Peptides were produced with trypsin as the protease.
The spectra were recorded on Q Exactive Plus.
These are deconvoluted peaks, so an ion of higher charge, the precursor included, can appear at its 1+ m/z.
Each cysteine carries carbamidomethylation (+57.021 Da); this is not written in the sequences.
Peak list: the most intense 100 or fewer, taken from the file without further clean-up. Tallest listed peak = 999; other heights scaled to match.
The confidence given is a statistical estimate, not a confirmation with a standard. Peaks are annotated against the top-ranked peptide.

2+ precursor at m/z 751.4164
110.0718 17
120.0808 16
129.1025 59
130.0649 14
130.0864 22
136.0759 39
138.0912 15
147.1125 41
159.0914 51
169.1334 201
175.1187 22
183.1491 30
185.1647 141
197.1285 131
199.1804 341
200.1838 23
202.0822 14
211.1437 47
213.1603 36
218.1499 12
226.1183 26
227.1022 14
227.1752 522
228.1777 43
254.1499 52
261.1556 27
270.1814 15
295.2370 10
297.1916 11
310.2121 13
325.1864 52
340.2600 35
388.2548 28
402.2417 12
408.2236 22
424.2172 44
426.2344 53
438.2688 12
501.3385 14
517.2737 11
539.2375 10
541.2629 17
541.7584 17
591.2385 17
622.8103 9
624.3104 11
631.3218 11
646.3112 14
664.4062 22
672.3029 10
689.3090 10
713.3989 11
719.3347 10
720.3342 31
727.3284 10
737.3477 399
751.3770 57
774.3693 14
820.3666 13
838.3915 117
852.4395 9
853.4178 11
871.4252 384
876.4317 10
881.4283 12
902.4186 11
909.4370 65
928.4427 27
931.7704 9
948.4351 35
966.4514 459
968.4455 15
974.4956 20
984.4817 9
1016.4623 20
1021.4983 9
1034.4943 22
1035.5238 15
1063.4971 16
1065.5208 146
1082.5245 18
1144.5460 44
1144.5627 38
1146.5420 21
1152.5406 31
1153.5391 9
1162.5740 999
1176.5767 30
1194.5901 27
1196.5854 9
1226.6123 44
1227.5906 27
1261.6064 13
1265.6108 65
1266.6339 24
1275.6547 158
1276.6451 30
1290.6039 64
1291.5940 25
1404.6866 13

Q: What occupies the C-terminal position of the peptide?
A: Residue: lysine (K).

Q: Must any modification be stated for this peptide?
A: None.

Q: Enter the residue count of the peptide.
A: Residues: 14.

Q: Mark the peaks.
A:
  129.1025 y1-H2O
  130.0864 y1-NH3
  136.0759 imm. Y
  147.1125 y1
  169.1334 int(PV-CO)
  183.1491 int(LP-CO)
  197.1285 int(PV)
  199.1804 a2
  200.1838 a2 M+1
  211.1437 int(LP)
  227.1752 b2
  228.1777 b2 M+1
  254.1499 int(PVG)
  261.1556 y2
  310.2121 int(LPV)
  325.1864 int(PVGA)
  340.2600 b3
  424.2172 y3
  426.2344 int(PVGAT)
  591.2385 int(PTDYN)
  719.3347 y6-H2O
  737.3477 y6
  838.3915 y7
  909.4370 y8
  948.4351 y9-H2O
  966.4514 y9
  1065.5208 y10
  1144.5627 y11-H2O
  1162.5740 y11
  1275.6547 y12

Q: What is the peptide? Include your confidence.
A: IILPVGATPTDYNK (prob. 0.99)

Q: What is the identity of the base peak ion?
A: The ion y11 gives the peak at m/z 1162.5740; it corresponds to the last 11 residues (PVGATPTDYNK), charge 1+.

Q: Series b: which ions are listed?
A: b2 and b3.